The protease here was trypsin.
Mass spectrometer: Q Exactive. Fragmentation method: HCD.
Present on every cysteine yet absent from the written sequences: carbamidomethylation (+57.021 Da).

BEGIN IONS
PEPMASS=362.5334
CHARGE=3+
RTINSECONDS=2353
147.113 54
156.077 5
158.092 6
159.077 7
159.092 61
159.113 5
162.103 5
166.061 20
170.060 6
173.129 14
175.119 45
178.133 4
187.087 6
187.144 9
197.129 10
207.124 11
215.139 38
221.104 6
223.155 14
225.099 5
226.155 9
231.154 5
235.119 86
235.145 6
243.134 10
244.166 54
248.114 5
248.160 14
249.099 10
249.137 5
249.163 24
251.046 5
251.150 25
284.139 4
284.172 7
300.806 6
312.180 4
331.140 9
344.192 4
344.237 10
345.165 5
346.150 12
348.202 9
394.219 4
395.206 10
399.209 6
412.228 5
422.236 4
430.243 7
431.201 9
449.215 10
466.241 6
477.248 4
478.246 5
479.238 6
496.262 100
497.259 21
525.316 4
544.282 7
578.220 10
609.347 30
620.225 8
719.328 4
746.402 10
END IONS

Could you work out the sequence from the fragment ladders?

The precursor is at m/z 362.5334, its charge is 3+, and its neutral mass is 1084.578 Da.

y ions, from the C-terminus, starting at water plus a proton (19.018):
y1 175.119: +156.101 = R
y2 312.180: +137.061 = H
y3 399.209: +87.029 = S
y4 496.262: +97.053 = P
y5 609.347: +113.085 = L/I
y6 746.402: +137.055 = H
Spacing between the final y ion and MH+: 339.18 = an unresolved gap

b series from the N-terminal end, starting value H+ (1.007):
b2 243.134: +242.127 = possibly E + L/I, or K + N (order not shown)
b4 477.248: +234.114 = possibly A + Y, or F + S, or H + P (order not shown)

Joining the ladders at b 243.134 and y 746.402: 97.06 = P

The steps fix [gap 242.127]PHLPSHR, where a mass stands for residues that they leave open. Leu and Ile weigh the same, so both are written L.

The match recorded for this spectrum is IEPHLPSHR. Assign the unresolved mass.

IE accounts for the 242.127 gap (calc. 242.127).
Calculated mass 1084.578 Da; observed 1084.578 Da.

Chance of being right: 0.99
Marked peaks: 175.119 -> y1 | 312.180 -> y2 | 399.209 -> y3 | 496.262 -> y4 | 609.347 -> y5 | 746.402 -> y6 | 422.236 -> y7^2 | 243.134 -> b2 | 477.248 -> b4 | 344.192 -> b6^2 | 158.092 -> y1-NH3 | 478.246 -> y4-H2O | 479.238 -> y4-NH3 | 215.139 -> a2 | 348.202 -> int PHL